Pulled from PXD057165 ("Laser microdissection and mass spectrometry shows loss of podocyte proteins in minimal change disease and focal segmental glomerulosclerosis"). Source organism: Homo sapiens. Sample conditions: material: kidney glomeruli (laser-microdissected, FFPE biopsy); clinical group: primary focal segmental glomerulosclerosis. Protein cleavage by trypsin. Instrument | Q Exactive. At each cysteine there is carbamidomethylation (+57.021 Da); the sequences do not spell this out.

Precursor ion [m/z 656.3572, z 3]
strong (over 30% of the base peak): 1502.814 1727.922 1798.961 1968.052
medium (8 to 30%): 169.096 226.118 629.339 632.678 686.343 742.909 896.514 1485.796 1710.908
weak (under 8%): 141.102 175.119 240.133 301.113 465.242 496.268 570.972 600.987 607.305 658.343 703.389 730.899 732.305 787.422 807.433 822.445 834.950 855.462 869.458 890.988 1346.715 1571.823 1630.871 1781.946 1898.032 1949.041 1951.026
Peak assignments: 175.12 [y1 +R], 896.51 [y7], 703.39 [y12^2], 1502.81 [y13 +P], 1630.87 [y14 +Q], 1727.92 [y15 +P], 1798.96 [y16 +A], 632.68 [y17^3 +P], 169.10 [b2 +AP], 240.13 [b3 +A], 465.24 [b5 +PQ], 1485.80 [y13-NH3], 742.91 [y13-H2O^2], 807.43 [y14-NH3^2], 1710.91 [y15-NH3], 855.46 [y15-H2O^2], 1781.95 [y16-NH3], 141.10 [a2], 226.12 [PQ internal], 607.31 [PPSLPD internal]
Top candidate: APAPQPPSLPDRSPRPQR
Confidence: 0.90
Modified residues: none | Calculated mass: 1966.0497 Da | Precursor mass error: +0.0 ppm | Share of listed intensity explained: 69% | Backbone bonds with an ion: 8 of 17 | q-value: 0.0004 | Protein's organism: Homo sapiens | Neutral mass: 1966.050 Da